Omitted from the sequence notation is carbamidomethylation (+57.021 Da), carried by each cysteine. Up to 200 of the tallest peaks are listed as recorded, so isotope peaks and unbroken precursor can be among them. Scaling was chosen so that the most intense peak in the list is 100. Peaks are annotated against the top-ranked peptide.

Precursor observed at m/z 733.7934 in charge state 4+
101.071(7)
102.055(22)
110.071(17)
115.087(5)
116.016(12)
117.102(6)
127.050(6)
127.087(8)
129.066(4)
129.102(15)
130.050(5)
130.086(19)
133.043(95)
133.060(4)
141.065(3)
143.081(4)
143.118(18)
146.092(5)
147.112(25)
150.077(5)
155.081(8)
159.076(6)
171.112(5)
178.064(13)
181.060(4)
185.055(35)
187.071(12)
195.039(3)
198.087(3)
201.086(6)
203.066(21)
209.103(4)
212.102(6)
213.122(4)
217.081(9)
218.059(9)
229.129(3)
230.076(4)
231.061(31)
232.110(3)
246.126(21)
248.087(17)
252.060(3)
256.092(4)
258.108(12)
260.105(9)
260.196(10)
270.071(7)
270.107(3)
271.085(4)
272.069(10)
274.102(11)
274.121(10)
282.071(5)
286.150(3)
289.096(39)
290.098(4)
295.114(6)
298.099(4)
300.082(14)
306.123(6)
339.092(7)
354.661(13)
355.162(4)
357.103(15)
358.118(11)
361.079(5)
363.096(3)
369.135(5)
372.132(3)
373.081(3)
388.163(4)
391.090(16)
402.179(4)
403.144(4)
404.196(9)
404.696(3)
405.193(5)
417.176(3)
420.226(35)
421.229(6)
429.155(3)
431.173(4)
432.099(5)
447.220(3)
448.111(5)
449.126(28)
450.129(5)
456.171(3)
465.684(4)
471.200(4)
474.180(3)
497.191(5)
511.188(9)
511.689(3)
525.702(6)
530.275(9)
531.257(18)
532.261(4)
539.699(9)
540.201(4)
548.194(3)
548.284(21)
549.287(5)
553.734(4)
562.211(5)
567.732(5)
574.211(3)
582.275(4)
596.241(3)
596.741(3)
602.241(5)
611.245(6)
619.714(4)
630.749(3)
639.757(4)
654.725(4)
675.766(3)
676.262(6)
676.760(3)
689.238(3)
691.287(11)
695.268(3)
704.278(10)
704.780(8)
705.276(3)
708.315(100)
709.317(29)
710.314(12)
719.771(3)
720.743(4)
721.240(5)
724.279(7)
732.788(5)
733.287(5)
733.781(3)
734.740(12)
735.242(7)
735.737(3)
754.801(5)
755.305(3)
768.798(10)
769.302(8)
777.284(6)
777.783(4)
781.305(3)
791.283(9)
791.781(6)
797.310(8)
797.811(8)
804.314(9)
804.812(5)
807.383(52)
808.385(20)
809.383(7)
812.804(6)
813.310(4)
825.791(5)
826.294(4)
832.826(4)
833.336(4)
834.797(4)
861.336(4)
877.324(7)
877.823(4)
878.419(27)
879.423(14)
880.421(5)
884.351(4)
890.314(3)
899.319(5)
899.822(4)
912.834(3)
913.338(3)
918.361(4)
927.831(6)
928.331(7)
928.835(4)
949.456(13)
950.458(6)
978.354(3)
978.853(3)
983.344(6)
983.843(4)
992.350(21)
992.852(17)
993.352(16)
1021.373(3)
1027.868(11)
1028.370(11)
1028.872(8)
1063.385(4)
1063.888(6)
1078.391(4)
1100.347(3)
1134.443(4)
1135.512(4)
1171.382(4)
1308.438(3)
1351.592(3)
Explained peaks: 101.071 = Imm-Q; 102.055 = Imm-E; 110.071 = Imm-H; 115.087 = AA-28 internal; 127.087 = GP-28 internal; 129.102 = y1-18; 130.086 = y1-17; 133.043 = Imm-C(cam); 143.081 = AA internal; 143.118 = AV-28 internal; 147.112 = y1; 155.081 = GP internal; 159.076 = EG-28 internal; 171.112 = AV internal; 187.071 = EG internal; 201.086 = EA internal; 203.066 = a2; 209.103 = HA internal; 212.102 = GPG internal; 217.081 = SE internal; 218.059 = CG internal; 231.061 = b2; 232.110 = VC-28 internal; 246.126 = CI-28 internal; 256.092 = SEG-18 internal; 258.108 = GEA internal; 260.105 = VC internal; 260.196 = y2; 274.102 = SEG internal; 274.121 = CI internal; 289.096 = CQ internal; 290.098 = CQ internal 13C; 354.661 = y5(2+); 355.162 = y5(2+) 13C; 363.096 = a3; 369.135 = AHC internal; 372.132 = CGPG internal; 373.081 = b3-18; 388.163 = VCQ internal; 391.090 = b3; 402.179 = QCL internal; 403.144 = SEGE internal; 404.196 = y6(2+); 404.696 = y6(2+) 13C; 420.226 = y3; 421.229 = y3 13C; 429.155 = PGGCG internal; 448.111 = b4; 449.126 = CQC internal; 450.129 = CQC internal 13C; 530.275 = y4-18; 531.257 = y4-17; 532.261 = y4-17 13C; 548.194 = VCQC internal; 548.284 = y4; 549.287 = y4 13C; 562.211 = CQCL internal; 654.725 = b13(2+); 691.287 = y5-17; 708.315 = y5; 709.317 = y5 13C; 710.314 = y5 13C2; 791.283 = b15(2+); 791.781 = b15(2+) 13C; 807.383 = y6; 808.385 = y6 13C; 809.383 = y6 13C2; 825.791 = b16-18(2+); 826.294 = b16-18(2+) 13C; 834.797 = b16(2+); 878.419 = y7; 879.423 = y7 13C; 880.421 = y7 13C2; 890.314 = b17-18(2+); 899.319 = b17(2+); 899.822 = b17(2+) 13C; 927.831 = b18(2+); 928.331 = b18(2+) 13C; 928.835 = b18(2+) 13C2; 949.456 = y8; 950.458 = y8 13C; 983.344 = b19-18(2+); 983.843 = b19-18(2+) 13C; 992.350 = b19(2+); 992.852 = b19(2+) 13C; 993.352 = b19(2+) 13C2; 1027.868 = b20(2+); 1028.370 = b20(2+) 13C; 1028.872 = b20(2+) 13C2; 1063.385 = b21(2+); 1063.888 = b21(2+) 13C; 1100.347 = b11; 1135.512 = y10; 1171.382 = b12; 1308.438 = b13; 1351.592 = y12
Interpretation: DDCGPGGCGSHAHCISEGEAAVCQCLK
Confidence: 99%
Also possible: none close
Elemental formula: C113H178N38O44S5
Monoisotopic mass: 2931.1463 Da
Error: -0.6 ppm
Matched intensity: 67%
Backbone bonds with an ion: 18 of 26
Precursor neutral mass: 2931.144 Da
Stretches of unproven order: P5-H11, C14-I15

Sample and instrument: The sample comes from Rattus norvegicus. Recorded for this sample: method: nanoLC-MS/MS, data-dependent acquisition, label-free. enzyme=trypsin.